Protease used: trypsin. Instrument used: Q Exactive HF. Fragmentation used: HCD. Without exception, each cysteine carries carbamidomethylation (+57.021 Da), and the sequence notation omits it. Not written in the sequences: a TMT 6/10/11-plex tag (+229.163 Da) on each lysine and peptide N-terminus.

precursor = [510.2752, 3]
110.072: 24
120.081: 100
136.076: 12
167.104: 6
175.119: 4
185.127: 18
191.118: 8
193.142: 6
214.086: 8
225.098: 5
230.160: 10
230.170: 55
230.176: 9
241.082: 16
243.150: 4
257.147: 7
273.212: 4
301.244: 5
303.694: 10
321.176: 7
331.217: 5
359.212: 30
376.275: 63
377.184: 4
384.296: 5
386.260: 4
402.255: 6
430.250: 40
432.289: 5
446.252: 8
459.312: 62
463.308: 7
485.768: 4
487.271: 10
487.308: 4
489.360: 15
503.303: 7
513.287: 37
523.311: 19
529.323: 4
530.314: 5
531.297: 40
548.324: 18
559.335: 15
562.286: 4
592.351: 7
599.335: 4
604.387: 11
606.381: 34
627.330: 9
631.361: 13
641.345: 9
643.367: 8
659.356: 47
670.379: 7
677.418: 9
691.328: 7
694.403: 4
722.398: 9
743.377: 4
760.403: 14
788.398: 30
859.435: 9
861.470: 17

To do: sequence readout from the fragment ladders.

With m/z 510.2752 and charge 3+, the precursor has a neutral mass of 1527.804 Da.

y ions in order from the C-terminus, measured from water plus a proton (19.018):
y1 376.275: +357.257 = K(+229.16)
y2 523.311: +147.036 = M(+15.99)
y3 670.379: +147.068 = F
From: last y ion; to: whole peptide (MH+); difference: 858.43 = an open gap

b-ion ladder, read starting at the N-terminus, from a single proton (1.007):
b1 359.212: +358.205 = E with the terminal +229.16
b2 430.250: +71.038 = A
b3 531.297: +101.047 = T
b4 659.356: +128.059 = Q
b5 788.398: +129.042 = E
b6 859.435: +71.037 = A
The whole peptide (MH+ - H2O) lies 651.37 above the last b ion, matching an open gap

EATQEAFM[Oxidation]K is the matched peptide, and its calculated mass is 1527.801 Da.

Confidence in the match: confident, 99%
Peak annotations:
| m/z | ion |
|---|---|
| 120.081 | imm. F |
| 230.170 | intact tag |
| 331.217 | a1 |
| 359.212 | b1 |
| 376.275 | y1 |
| 402.255 | a2 |
| 430.250 | b2 |
| 459.312 | y2-CH4SO |
| 503.303 | a3 |
| 513.287 | b3-H2O |
| 523.311 | y2 |
| 531.297 | b3 |
| 606.381 | y3-CH4SO |
| 631.361 | a4 |
| 641.345 | b4-H2O |
| 659.356 | b4 |
| 670.379 | y3 |
| 677.418 | y4-CH4SO |
| 760.403 | a5 |
| 788.398 | b5 |
| 859.435 | b6 |